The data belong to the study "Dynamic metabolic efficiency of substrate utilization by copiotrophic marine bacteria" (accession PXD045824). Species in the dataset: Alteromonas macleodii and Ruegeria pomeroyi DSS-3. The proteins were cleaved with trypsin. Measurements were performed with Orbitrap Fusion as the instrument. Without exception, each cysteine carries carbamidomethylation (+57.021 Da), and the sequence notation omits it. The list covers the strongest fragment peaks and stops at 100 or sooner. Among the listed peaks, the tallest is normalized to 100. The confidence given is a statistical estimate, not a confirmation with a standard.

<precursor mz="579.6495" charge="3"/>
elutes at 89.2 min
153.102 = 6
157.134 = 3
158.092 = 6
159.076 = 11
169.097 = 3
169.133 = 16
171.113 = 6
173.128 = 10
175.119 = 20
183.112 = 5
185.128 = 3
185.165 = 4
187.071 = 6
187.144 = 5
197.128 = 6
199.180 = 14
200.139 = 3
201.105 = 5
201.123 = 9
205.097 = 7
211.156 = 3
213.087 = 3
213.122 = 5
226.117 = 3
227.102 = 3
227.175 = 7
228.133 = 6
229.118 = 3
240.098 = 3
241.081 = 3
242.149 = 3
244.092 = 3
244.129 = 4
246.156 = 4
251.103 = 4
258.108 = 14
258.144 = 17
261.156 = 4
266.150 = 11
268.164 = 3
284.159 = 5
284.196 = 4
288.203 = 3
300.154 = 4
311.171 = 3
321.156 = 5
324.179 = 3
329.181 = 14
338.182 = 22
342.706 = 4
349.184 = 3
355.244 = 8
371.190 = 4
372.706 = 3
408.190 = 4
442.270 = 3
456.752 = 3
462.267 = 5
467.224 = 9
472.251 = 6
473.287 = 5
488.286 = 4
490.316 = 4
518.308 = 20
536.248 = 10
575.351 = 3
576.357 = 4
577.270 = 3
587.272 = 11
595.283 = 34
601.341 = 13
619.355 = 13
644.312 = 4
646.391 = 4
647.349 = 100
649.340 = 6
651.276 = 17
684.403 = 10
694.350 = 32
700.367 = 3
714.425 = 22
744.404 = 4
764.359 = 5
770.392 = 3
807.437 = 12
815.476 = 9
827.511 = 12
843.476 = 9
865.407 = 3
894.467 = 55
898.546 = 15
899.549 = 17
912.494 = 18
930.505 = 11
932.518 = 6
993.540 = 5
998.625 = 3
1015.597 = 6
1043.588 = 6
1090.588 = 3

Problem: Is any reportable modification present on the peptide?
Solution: None to report.

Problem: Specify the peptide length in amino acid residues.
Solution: The peptide has 14 residues.

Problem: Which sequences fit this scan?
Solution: RVVYEPVSLVQEYR
Confidence: confident

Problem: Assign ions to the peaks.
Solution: 158.092 y1-17; 169.133 int(PV-28); 173.128 int(SL-28); 175.119 y1; 183.112 int(SL-18); 197.128 int(PV); 200.139 int(VQ-28); 201.123 int(SL); 227.102 int(EP); 228.133 int(VQ); 240.098 int(QE-18); 258.108 int(QE); 266.150 int(PVS-18); 284.159 int(PVS); 321.156 y2-17; 324.179 b5(2+); 338.182 y2; 355.244 b3; 372.706 b6(2+); 456.752 b8-18(2+); 467.224 y3; 490.316 a4; 518.308 b4; 577.270 y4-18; 595.283 y4; 619.355 a5; 647.349 b5; 694.350 y5; 744.404 b6; 807.437 y6; 815.476 a7; 843.476 b7; 894.467 y7; 912.494 b8-18; 930.505 b8; 993.540 y8; 1015.597 a9; 1043.588 b9; 1090.588 y9

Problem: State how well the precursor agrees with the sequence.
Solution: +0.5 ppm, based on a calculated m/z of 579.6492.

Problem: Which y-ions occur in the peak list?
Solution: y1, y2, y3, y4, y5, y6, y7, y8 and y9.